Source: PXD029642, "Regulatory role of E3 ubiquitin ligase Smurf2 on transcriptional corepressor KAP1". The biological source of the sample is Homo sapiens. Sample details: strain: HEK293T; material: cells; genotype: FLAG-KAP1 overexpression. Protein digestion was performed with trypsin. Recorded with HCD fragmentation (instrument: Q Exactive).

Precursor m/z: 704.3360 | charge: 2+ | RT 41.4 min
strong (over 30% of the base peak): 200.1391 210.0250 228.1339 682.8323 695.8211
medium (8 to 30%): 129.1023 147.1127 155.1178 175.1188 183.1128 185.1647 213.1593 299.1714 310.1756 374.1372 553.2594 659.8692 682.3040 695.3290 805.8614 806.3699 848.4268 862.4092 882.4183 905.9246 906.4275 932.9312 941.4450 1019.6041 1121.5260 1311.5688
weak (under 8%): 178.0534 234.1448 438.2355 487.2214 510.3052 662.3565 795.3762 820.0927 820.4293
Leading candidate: (carb)-SRSGEGEVSGLMR - very low
Observed mass: 1406.657 Da
Fragment annotation: 175.12 is y1; 662.36 is y6; 695.33 is precursor-H2O²⁺; 695.82 is precursor-NH3²⁺; 848.43 is y8; 1121.53 is y11